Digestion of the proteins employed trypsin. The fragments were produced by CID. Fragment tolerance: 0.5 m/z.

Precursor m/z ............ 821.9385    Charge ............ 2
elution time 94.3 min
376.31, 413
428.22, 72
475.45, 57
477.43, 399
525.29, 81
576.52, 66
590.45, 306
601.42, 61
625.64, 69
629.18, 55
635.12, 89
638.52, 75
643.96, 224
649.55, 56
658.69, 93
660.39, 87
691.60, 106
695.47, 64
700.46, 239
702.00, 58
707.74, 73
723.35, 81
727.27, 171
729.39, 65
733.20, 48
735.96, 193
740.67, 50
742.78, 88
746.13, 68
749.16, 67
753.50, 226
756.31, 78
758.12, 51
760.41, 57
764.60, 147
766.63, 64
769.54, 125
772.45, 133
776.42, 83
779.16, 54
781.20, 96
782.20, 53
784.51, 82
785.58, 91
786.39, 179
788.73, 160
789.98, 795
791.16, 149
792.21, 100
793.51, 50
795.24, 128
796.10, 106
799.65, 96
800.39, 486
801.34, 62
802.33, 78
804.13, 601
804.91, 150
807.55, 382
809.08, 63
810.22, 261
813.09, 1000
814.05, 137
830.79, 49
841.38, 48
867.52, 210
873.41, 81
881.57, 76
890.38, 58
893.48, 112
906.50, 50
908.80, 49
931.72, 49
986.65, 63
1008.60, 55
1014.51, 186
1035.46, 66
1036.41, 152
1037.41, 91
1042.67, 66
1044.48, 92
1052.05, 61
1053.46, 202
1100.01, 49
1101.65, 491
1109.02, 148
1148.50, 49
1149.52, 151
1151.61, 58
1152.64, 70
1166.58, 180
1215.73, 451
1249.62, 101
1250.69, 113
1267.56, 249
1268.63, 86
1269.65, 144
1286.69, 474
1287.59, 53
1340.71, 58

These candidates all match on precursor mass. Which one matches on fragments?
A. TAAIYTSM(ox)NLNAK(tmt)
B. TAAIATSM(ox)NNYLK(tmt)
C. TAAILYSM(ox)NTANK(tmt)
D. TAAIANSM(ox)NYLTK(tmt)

TAAIANSM(ox)NYLTK(tmt), labeled D. Ion matches (b and y): 7 for A, 9 for B, 8 for C and 19 for D.

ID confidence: secure
Annotated peaks: 813.09 (precursor-H2O^2+), 1101.65 (y7), 1286.69 (y9), 1215.73 (y8), 376.31 (y1), 477.43 (y2), 590.45 (y3), 1267.56 (b12), 700.46 (y10^2+), 753.50 (y4), 643.96 (y9^2+), 867.52 (y5), 1053.46 (b10), 735.96 (y11^2+), 1014.51 (y6), 1166.58 (b11), 1036.41 (b10-NH3), 1149.52 (b11-NH3), 1269.65 (y9-NH3), 1250.69 (b12-NH3), 1249.62 (b12-H2O), 1037.41 (b10-NH3 M+1), 776.42 (b8), 873.41 (b9-NH3), 525.29 (b6-NH3), 428.22 (b5), 1035.46 (b10-H2O), 890.38 (b9), 1287.59 (y9 M+1), 1148.50 (b11-H2O)